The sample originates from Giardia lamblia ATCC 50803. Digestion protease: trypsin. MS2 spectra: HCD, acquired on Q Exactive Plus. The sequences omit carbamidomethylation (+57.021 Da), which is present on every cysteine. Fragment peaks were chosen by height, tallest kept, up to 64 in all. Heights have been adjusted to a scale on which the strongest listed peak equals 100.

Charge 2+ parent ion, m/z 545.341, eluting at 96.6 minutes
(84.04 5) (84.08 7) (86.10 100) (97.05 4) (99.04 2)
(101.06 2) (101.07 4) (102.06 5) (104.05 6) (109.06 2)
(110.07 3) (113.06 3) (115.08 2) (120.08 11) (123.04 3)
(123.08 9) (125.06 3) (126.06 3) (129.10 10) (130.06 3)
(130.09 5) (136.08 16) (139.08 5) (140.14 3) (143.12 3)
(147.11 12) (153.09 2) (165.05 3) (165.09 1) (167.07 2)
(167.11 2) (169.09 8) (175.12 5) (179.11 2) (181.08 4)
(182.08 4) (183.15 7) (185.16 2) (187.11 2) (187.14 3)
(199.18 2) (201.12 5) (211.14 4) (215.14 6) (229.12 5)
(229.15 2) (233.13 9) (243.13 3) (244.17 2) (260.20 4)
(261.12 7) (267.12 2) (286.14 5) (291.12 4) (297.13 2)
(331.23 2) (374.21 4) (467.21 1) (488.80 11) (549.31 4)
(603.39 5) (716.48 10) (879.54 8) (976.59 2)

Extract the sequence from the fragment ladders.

The precursor is at m/z 545.341, its charge is 2+, and its neutral mass is 1088.667 Da.

y ions read from the C-terminal end; the starting point is water plus a proton (19.018):
y1 147.11: +128.09 = K
y2 260.20: +113.09 = L/I
y ion 603.39: +343.19 = a gap, left open
y ion 716.48: +113.09 = L/I
y ion 879.54: +163.06 = Y
y ion 976.59: +97.05 = P
MH+ minus the last y ion: 113.08 = L/I

Beginning at a proton (1.007), read the b ions from the N-terminus:
b2 211.14: +210.13 = possibly L/I + P (order not shown)
b3 374.21: +163.07 = Y

These singly charged ions give only part of the sequence: LPYL[343.19 Da]LK. L stands for leucine or isoleucine, which have the same mass.

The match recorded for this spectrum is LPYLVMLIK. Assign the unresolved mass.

The gap of 343.19 is VML, calculated 343.193.
Its calculated mass is 1088.667 Da, and the precursor gives 1088.667.

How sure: 99%
Peak labels: {"84.08": "imm K-NH3", "86.10": "imm L/I", "104.05": "imm M", "129.10": "y1-H2O", "130.09": "y1-NH3", "136.08": "imm Y", "147.11": "y1", "183.15": "a2", "211.14": "b2", "233.13": "internal-PY-CO", "260.20": "y2", "261.12": "internal-PY", "374.21": "b3", "488.80": "y8++", "603.39": "y5", "716.48": "y6", "879.54": "y7", "976.59": "y8"}